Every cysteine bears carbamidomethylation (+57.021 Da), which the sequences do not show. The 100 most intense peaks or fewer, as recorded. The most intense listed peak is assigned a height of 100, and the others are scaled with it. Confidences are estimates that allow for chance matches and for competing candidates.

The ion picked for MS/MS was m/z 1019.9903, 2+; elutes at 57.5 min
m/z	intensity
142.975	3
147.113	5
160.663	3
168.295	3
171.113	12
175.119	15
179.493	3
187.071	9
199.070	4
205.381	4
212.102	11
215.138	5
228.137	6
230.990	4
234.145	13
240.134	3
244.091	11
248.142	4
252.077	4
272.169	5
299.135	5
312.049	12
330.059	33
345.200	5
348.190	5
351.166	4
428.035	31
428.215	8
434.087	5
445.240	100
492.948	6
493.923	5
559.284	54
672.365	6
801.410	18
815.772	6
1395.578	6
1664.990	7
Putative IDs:
- IGEGDQFSSGFIEINPNSK | 90%
Modifications: none
Precursor error: +0.8 ppm
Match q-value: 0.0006
Precursor neutral mass: 2037.966 Da
Order not fixed by the main ion series: I1-G2, E3-I12
Labelled peaks: 147.113 is y1, 234.145 is y2, 348.190 is y3, 445.240 is y4, 559.284 is y5, 672.365 is y6, 801.410 is y7, 171.113 is b2, 428.215 is y4-NH3, 187.071 is internal-GE, 212.102 is internal-NP, 244.091 is internal-DQ, 299.135 is internal-PNS

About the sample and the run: The proteins had been digested by trypsin.